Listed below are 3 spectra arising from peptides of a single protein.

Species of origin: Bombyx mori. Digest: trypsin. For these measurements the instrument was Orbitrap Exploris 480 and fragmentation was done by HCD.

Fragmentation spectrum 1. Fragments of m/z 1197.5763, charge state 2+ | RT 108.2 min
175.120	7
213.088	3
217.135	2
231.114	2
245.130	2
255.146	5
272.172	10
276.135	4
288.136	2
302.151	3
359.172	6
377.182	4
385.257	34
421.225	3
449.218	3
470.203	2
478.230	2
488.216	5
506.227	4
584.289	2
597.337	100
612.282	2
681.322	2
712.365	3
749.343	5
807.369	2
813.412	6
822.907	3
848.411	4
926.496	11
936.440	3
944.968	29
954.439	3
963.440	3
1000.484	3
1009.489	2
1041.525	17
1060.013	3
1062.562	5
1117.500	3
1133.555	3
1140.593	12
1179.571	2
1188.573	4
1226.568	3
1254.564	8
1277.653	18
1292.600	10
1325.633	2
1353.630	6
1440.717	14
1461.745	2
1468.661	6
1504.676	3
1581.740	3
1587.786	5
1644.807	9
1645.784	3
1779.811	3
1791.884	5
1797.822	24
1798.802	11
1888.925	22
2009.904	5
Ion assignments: 175.120 (y1), 272.172 (y2), 385.257 (y3), 597.337 (y5), 712.365 (y6), 813.412 (y7), 926.496 (y8), 1041.525 (y9), 1140.593 (y10), 1277.653 (y11), 1440.717 (y12), 1587.786 (y13), 1644.807 (y14), 822.907 (y14²⁺), 1791.884 (y15), 1888.925 (y16), 944.968 (y16²⁺), 1009.489 (y17²⁺), 1060.013 (y18²⁺), 1133.555 (y19²⁺), 276.135 (b3), 377.182 (b4), 506.227 (b5), 807.369 (b8), 954.439 (b9), 1117.500 (b10), 1254.564 (b11), 1353.630 (b12), 1468.661 (b13), 1581.740 (b14), 1797.822 (b16), 2009.904 (b18), 255.146 (y2-NH3), 1000.484 (y17-H2O²⁺), 359.172 (b4-H2O), 488.216 (b5-H2O), 1779.811 (b16-H2O), 478.230 (a5), 1226.568 (a11), 1325.633 (a12), 1188.573 (prec-H2O²⁺), 213.088 (internal-DP), 217.135 (internal-PF-CO), 245.130 (internal-PF), 302.151 (internal-PFG), 449.218 (internal-PFGF), 612.282 (internal-PFGFY), 749.343 (internal-PFGFYH)
Ranking:
1. AGFTEPFGFYHVDITDPDLPR [99%]

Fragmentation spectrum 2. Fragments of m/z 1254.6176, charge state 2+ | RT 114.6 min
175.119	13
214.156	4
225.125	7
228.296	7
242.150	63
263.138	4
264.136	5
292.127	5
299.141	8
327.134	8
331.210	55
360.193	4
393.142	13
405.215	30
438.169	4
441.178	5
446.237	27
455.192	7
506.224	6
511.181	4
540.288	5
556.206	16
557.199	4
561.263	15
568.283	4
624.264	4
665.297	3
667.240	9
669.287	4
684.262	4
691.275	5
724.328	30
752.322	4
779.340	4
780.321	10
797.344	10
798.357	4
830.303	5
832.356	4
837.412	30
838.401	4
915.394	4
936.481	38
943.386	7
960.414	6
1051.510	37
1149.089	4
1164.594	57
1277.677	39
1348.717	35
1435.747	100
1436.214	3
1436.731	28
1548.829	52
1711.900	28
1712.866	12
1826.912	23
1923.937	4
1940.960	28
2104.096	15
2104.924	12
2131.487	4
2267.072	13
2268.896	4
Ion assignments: 175.119 (y1), 331.210 (y3), 446.237 (y4), 561.263 (y5), 724.328 (y6), 837.412 (y7), 936.481 (y8), 1051.510 (y9), 1164.594 (y10), 1277.677 (y11), 1348.717 (y12), 1435.747 (y13), 1548.829 (y14), 1711.900 (y15), 1826.912 (y16), 1940.960 (y17), 242.150 (b2), 405.215 (b3), 568.283 (b4), 797.344 (b6), 960.414 (b7), 1923.937 (y17-NH3), 225.125 (b2-NH3), 665.297 (b5-NH3), 779.340 (b6-H2O), 780.321 (b6-NH3), 943.386 (b7-NH3), 214.156 (a2), 264.136 (internal-QY-CO), 292.127 (internal-QY), 299.141 (internal-YY-CO), 327.134 (internal-YY), 393.142 (internal-YND), 441.178 (internal-YYN), 455.192 (internal-QYY), 506.224 (internal-NDYL), 556.206 (internal-YYND)
Ranking:
1. IQYYNDYLSAILDVIYDDGVR [99%]

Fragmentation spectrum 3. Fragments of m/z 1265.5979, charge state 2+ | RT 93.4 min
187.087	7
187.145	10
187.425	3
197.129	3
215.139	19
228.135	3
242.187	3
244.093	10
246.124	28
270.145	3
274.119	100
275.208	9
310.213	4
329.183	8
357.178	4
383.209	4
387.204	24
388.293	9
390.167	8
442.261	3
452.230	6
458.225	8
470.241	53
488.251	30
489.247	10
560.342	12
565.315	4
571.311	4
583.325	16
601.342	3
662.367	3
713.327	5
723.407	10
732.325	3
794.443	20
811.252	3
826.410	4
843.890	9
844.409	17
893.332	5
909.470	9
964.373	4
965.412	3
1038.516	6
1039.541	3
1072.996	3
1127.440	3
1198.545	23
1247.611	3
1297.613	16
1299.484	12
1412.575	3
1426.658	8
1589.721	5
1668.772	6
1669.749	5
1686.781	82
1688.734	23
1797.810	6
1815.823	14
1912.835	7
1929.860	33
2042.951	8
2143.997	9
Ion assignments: 275.208 (y2), 388.293 (y3), 560.342 (y5), 723.407 (y6), 794.443 (y7), 909.470 (y8), 1038.516 (y9), 1198.545 (y10), 1297.613 (y11), 1426.658 (y12), 1589.721 (y13), 1686.781 (y14), 843.890 (y14²⁺), 1815.823 (y15), 1929.860 (y16), 2042.951 (y17), 2143.997 (y18), 274.119 (b2), 387.204 (b3), 488.251 (b4), 601.342 (b5), 1668.772 (y14-H2O), 1669.749 (y14-NH3), 1797.810 (y15-H2O), 1912.835 (y16-NH3), 470.241 (b4-H2O), 583.325 (b5-H2O), 826.410 (b7-H2O), 246.124 (a2), 187.145 (internal-IT-CO), 197.129 (internal-IT-H2O), 215.139 (internal-IT), 228.135 (internal-IN), 242.187 (internal-IK), 244.093 (internal-NE), 329.183 (internal-TIN), 357.178 (internal-INE), 390.167 (internal-EPY), 458.225 (internal-TINE)
Ranking:
1. SWITINEPYEVC(cam)EDAYGDIKK [99%]

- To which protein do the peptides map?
  beta-glucosidase (692627, Q86D78).

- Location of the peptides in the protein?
  SWITINEPYEVCEDAYGDIKK (179-199), IQYYNDYLSAILDVIYDDGVR (412-432), AGFTEPFGFYHVDITDPDLPR (449-469).

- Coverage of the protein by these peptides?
  They cover 63 of 491 residues (13%).